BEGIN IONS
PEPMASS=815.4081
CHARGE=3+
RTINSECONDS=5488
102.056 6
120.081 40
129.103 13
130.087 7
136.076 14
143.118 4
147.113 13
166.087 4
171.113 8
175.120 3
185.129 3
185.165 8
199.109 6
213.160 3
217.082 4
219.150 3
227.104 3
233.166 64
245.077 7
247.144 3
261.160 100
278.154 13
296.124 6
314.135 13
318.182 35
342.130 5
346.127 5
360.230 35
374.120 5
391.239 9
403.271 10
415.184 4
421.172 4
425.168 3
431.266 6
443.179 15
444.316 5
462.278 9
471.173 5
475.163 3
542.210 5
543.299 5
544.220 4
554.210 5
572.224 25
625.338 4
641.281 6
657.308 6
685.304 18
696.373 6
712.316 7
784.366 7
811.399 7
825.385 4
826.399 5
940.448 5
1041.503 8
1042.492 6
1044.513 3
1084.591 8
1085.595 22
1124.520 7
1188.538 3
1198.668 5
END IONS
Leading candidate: IFVIPTDEELVM[Oxidation]TEDAYALMK (confident)
Modified residues: oxidation on M12
Precursor mass error: +5.0 ppm
Share of listed intensity explained: 72%
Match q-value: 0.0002
Measured neutral mass: 2443.202 Da
Fragment ions: E immonium 102.056 | F immonium 120.081 | y1-H2O 129.103 | y1-NH3 130.087 | Y immonium 136.076 | y1 147.113 | int PT-CO 171.113 | int AL 185.129 | int VI-CO 185.165 | int PT 199.109 | int VI 213.160 | int TD 217.082 | int FV-CO 219.150 | a2 233.166 | int DE 245.077 | int FV 247.144 | b2 261.160 | y2 278.154 | int PTD-H2O 296.124 | int PTD 314.135 | int TDE 346.127 | b3 360.230 | int DEE 374.120 | y3 391.239 | int DAYA 421.172 | int PTDE 443.179 | y4 462.278 | int PTDEE 572.224 | y5 625.338 | int PTDEEL 685.304 | y6 696.373 | y7 811.399 | y8 940.448 | y9 1041.503 | b9 1044.513 | y10 1188.538
Apparently also in the isolation window: IFGILPEDEAVALIK (2+), giving b3 318.182 | b4 431.266 | y4 444.316 | y10 1084.591

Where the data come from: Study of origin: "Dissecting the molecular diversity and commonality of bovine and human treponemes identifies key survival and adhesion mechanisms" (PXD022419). Conditions of this sample: organism: Treponema sp. T19; material: cell pellet. The sample was digested using trypsin. Analysis was carried out on Q Exactive.